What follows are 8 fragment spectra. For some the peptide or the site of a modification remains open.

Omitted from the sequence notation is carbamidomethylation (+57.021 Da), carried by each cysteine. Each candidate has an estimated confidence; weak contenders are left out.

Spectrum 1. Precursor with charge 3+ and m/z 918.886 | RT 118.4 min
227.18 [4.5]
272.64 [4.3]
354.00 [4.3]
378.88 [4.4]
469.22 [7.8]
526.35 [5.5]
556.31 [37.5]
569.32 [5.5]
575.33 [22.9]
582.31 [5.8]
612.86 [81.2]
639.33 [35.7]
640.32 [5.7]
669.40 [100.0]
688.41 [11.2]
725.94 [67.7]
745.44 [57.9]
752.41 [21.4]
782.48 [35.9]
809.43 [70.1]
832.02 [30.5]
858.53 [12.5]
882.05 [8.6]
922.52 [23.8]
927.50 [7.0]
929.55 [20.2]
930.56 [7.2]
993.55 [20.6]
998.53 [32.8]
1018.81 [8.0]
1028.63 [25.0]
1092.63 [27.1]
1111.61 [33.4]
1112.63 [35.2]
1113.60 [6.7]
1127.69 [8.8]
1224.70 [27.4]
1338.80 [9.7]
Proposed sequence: IPSIATGMVGALLLLLVVALGIGLFM(ox)R
ID confidence: highly likely, 90%
Modifications: oxidation on M26
Cleavages seen: 12 of 26
Taxon: Homo sapiens
Peaks accounted for:
mz,ion
469.22,y3
575.33,y5-64
582.31,y4
639.33,y5
688.41,y6-64
745.44,y7-64
752.41,y6
809.43,y7
922.52,y8
927.50,b10
929.55,y9-64
993.55,y9
998.53,b11
1028.63,y10-64
1092.63,y10
1111.61,b12
1112.63,b12 isotope
1127.69,y11-64
1224.70,b13

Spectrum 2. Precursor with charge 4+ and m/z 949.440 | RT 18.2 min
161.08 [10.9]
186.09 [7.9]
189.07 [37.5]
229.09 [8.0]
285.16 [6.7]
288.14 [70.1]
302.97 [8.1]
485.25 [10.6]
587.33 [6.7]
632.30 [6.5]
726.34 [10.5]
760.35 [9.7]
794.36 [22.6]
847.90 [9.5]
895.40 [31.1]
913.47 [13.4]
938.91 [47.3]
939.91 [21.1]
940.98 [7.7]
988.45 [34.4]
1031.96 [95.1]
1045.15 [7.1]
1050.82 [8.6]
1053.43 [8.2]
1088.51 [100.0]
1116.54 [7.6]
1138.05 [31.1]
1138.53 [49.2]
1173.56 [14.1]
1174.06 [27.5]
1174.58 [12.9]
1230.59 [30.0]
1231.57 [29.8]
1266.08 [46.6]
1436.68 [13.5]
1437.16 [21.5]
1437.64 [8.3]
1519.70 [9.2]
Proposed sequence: GMVLDENYNNLANAVISVSGINHDVTSGDHGDYFR selected as M+1
ID confidence: more likely than not, 80%
Lower-ranked matches: GMVLDEN(deam)YNNLANAVISVSGINHDVTSGDHGDYFR, less likely, 5%
A deamidated peptide is hard to tell from a heavier isotope of the unmodified one.
Taxon: Homo sapiens
Peaks accounted for (first sequence):
mz,ion
161.08,a2
186.09,AN internal
189.07,b2
229.09,NN internal
288.14,b3
485.25,y3
794.36,y6
895.40,y16^2
938.91,y17^2
988.45,y18^2
1031.96,y19^2
1053.43,y9
1088.51,y20^2
1138.05,y21^2
1173.56,y22^2
1174.06,y22^2 isotope
1230.59,y23^2
1266.08,y24^2
1436.68,y27^2
1519.70,b14

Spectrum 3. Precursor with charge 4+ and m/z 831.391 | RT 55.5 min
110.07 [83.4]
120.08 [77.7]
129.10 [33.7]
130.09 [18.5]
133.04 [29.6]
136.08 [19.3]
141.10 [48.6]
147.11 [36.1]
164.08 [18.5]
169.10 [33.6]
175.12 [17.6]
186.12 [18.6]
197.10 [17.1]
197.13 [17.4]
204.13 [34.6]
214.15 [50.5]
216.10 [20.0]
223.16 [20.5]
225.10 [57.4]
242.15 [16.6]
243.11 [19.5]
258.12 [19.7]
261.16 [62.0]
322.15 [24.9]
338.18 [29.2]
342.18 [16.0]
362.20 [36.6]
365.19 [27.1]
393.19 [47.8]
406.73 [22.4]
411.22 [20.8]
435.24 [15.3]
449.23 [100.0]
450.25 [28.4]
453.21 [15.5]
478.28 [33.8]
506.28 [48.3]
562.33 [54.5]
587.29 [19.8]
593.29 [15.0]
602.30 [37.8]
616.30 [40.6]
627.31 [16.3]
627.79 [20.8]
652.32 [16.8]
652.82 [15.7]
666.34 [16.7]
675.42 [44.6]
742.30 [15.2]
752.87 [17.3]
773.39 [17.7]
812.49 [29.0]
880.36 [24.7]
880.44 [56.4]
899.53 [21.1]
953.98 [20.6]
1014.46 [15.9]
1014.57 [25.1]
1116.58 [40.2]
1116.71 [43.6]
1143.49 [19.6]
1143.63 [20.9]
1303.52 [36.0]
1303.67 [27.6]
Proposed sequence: APSHIYGGHSSHVTNVDFLCEDSHLISTGGK
ID confidence: highly likely, 90%
Modifications: only the fixed ones
Cleavages seen: 10 of 30
Taxon: Homo sapiens
Peaks accounted for:
mz,ion
110.07,imm(H)
120.08,imm(F)
129.10,y1-18
130.09,y1-17
133.04,imm(C(cam))
136.08,imm(Y)
141.10,a2
147.11,y1
169.10,b2
186.12,y2-18
197.10,SH-28 internal
204.13,y2
216.10,TN internal
225.10,SH internal
261.16,y3
322.15,PSH internal
338.18,SHI internal
362.20,y4
365.19,a4
393.19,b4
406.73,y8^2
449.23,y5
450.25,y9^2
453.21,DSHL internal
593.29,y16^3

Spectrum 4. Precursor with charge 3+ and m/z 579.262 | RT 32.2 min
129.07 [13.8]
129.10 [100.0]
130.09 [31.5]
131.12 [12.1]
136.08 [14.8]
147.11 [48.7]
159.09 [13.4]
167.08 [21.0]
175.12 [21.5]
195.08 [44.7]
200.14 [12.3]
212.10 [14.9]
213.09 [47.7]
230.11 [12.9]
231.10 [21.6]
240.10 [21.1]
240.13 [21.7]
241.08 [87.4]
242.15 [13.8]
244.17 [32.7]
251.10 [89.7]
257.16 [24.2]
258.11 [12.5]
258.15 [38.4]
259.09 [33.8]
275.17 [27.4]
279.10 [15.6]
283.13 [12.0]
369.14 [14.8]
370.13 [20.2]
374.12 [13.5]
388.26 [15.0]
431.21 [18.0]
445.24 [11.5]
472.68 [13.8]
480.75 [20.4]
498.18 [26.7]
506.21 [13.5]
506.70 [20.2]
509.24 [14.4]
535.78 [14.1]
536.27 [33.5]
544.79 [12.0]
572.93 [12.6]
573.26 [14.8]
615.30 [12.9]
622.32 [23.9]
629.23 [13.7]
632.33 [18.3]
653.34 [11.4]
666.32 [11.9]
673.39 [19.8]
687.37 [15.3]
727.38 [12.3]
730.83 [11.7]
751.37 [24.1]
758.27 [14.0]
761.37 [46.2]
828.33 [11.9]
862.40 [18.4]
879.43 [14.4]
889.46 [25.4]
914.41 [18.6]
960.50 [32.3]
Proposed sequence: QEEEMQ(deam)AKEDELQK
ID confidence: more likely than not, 75%
Lower-ranked matches: QEEEMQAKEDELQK selected as M+1, less likely, 25%
Taxon: Homo sapiens
Peaks accounted for (first sequence):
mz,ion
129.10,y1-18
130.09,y1-17
147.11,y1
200.14,AK internal
230.11,a2
231.10,EE-28 internal
240.10,b2-18
241.08,b2-17
242.15,LQ internal
257.16,y2-18
258.11,b2
258.15,y2-17
259.09,EE internal
275.17,y2
369.14,b3-18
370.13,b3-17
374.12,EDE internal
388.26,y3
445.24,y7^2
480.75,y8^2
498.18,b4-18
536.27,y9-18^2
573.26,prec-18^3
615.30,y5-17
629.23,b5-18
632.33,y5
666.32,y11-18^2
730.83,y12-18^2
758.27,b6-18
761.37,y6
889.46,y7
960.50,y8

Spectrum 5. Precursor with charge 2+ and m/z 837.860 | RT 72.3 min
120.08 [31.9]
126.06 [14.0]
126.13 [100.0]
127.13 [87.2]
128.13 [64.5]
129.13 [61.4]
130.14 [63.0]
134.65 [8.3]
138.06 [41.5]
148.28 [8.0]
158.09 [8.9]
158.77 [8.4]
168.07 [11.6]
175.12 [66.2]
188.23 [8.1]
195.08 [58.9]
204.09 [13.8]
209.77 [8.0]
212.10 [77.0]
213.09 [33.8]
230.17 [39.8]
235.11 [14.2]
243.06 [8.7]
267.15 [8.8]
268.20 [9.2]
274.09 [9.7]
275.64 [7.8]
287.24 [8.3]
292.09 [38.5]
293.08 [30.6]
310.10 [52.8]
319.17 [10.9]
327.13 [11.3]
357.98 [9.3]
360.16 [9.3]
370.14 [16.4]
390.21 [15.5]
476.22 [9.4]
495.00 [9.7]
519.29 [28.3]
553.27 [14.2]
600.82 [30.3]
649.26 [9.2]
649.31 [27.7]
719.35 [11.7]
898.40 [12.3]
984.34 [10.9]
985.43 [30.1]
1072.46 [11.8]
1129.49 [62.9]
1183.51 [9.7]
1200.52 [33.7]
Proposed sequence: NPDFAGSSSSGNYAGSR selected as M+1
ID confidence: highly likely, 90%
Modifications: none
Cleavages seen: 11 of 16
Taxon: Homo sapiens
Peaks accounted for:
mz,ion
120.08,imm(F)
158.09,y1-17
175.12,y1
195.08,b2-17
212.10,b2
310.10,b3-17
319.17,y3
327.13,b3
360.16,PDF internal
390.21,y4
553.27,y5
649.31,y6-18
898.40,y9
985.43,y10
1072.46,y11
1129.49,y12
1183.51,y13-17
1200.52,y13

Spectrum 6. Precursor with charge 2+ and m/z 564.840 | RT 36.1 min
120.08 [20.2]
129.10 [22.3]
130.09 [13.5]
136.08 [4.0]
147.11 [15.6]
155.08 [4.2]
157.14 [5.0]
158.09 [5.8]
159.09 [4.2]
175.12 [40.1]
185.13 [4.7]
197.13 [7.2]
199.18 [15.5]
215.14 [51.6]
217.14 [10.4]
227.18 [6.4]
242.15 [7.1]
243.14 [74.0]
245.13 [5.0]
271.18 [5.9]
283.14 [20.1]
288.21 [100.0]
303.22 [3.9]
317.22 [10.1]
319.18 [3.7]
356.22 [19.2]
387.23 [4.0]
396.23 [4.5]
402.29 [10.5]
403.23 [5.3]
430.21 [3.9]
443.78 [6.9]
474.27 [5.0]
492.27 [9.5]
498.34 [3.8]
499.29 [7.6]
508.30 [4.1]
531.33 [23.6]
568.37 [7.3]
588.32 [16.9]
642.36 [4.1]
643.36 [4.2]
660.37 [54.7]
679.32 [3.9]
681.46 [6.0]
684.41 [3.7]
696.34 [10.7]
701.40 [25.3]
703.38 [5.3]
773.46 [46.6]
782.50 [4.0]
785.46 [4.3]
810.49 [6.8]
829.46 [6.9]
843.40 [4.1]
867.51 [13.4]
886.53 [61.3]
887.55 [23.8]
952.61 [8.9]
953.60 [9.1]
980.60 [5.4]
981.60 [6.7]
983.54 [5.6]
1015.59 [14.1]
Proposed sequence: IELLEEVKR
ID confidence: almost certain, 99%
Modifications: none
Cleavages seen: 8 of 8
Taxon: Homo sapiens
Peaks accounted for:
mz,ion
158.09,y1-17
175.12,y1
199.18,LL-28 internal
215.14,a2
227.18,LL internal
243.14,b2
303.22,y2
356.22,b3
387.23,y6^2
402.29,y3
443.78,y7^2
499.29,y8-18^2
508.30,y8^2
531.33,y4
642.36,y5-18
660.37,y5
773.46,y6
1015.59,y8

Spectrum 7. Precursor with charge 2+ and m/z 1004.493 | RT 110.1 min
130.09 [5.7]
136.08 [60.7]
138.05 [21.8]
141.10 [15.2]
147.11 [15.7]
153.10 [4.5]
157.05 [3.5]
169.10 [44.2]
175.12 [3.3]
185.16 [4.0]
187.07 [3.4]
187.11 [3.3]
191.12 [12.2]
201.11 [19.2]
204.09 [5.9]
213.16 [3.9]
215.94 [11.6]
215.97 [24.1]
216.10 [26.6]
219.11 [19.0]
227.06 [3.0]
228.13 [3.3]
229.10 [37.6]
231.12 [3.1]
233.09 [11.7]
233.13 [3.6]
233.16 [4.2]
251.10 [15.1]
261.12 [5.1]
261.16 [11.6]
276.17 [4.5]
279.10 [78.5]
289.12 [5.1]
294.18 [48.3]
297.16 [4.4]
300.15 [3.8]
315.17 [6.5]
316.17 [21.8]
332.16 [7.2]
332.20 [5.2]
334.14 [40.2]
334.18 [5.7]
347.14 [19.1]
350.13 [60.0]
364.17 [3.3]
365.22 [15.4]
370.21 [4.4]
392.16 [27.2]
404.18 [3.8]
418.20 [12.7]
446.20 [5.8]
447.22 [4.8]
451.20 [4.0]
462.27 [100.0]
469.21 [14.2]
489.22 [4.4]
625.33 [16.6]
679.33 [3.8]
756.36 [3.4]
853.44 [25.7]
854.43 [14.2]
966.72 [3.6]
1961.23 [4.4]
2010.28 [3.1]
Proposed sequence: YDAFLVTNMVPMYPAFK selected as M+1
ID confidence: highly likely, 90%
Modifications: none
Cleavages seen: 7 of 16
Taxon: Homo sapiens
Peaks accounted for:
mz,ion
130.09,y1-17
136.08,imm(Y)
141.10,PA-28 internal
147.11,y1
169.10,PA internal
185.16,LV-28 internal
187.07,DA internal
191.12,AF-28 internal
201.11,PM-28 internal
213.16,LV internal
216.10,TN internal
219.11,AF internal
229.10,PM internal
231.12,MV internal
233.13,YP-28 internal
233.16,FL-28 internal
251.10,a2
261.12,YP internal
261.16,FL internal
276.17,y2-18
279.10,b2
294.18,y2
297.16,VTN-18 internal
315.17,VTN internal
316.17,PAF internal
332.16,YPA internal
332.20,AFL internal
334.14,DAF internal
347.14,TNM internal
350.13,b3
365.22,y3
392.16,PMY internal
446.20,VTNM internal
462.27,y4
625.33,y5

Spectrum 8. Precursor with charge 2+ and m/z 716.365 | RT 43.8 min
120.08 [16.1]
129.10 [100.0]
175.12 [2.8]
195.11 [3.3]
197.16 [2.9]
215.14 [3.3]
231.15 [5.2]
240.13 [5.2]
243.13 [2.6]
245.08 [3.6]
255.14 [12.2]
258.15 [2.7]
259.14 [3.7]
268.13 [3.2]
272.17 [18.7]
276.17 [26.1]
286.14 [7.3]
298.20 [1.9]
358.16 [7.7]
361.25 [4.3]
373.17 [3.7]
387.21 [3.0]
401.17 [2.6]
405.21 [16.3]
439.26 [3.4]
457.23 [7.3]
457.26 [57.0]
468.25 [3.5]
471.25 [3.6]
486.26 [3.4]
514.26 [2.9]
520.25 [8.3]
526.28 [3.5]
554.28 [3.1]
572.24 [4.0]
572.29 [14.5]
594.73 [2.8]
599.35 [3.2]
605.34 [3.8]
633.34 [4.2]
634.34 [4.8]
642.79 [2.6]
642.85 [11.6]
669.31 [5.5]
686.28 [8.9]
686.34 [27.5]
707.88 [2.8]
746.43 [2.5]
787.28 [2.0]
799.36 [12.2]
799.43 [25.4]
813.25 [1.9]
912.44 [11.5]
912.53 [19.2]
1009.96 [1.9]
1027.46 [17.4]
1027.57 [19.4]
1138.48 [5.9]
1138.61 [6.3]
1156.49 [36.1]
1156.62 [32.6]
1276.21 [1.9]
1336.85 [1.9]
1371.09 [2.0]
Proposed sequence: FKEDLLNN(deam)GQPR
ID confidence: almost certain, 98%
Modifications: deamidation on N8
Cleavages seen: 4 of 11
Taxon: Homo sapiens
Peaks accounted for:
mz,ion
120.08,imm(F)
175.12,y1
255.14,y2-17
259.14,b2-17
272.17,y2
276.17,b2
358.16,EDL internal
387.21,b3-18
405.21,b3
514.26,y9^2

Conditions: Organism: Homo sapiens. Proteins were cut into peptides with trypsin. Fragmentation by HCD.